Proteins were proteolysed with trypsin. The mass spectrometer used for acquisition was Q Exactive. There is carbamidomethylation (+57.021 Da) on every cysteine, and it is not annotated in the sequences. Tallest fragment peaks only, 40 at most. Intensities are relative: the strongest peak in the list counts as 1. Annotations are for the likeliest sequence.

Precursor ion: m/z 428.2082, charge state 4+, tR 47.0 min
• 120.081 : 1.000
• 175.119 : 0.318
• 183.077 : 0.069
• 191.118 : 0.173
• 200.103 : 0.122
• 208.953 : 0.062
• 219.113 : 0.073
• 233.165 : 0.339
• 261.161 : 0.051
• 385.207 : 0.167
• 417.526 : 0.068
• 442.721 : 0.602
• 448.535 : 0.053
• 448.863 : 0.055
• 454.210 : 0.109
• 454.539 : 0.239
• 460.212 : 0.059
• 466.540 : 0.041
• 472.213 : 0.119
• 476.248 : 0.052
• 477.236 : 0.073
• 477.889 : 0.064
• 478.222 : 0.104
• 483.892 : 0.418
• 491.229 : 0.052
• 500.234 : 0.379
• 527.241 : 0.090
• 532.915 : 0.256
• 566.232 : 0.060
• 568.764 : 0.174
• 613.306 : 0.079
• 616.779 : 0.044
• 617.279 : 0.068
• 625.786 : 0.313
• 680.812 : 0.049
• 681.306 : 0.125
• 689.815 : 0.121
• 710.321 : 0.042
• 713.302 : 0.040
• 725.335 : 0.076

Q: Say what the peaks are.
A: [(175.119, "y1"), (476.248, "y4"), (613.306, "y5"), (385.207, "y6++"), (442.721, "y7++"), (500.234, "y8++"), (568.764, "y9++"), (625.786, "y10++"), (417.526, "y10+++"), (689.815, "y11++"), (460.212, "y11+++"), (725.335, "y12++"), (483.892, "y12+++"), (532.915, "y13+++"), (261.161, "b2"), (491.229, "y8-H2O++"), (616.779, "y10-H2O++"), (680.812, "y11-H2O++"), (681.306, "y11-NH3++"), (233.165, "a2"), (191.118, "internal FA-CO"), (200.103, "internal AQ"), (219.113, "internal FA"), (120.081, "imm(F)")]

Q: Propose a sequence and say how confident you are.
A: LFAQNHN[Deamidated]DRHSVDR (very strong)

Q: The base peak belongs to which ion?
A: Peak m/z 120.081 -> imm(F): the immonium ion of phenylalanine.

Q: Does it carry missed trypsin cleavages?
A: Yes, 1: after R9.

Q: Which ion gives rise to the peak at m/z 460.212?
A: The peak at m/z 460.212 comes from y11+++, that is, the last 11 residues (QNHNDRHSVDR), charge 3+.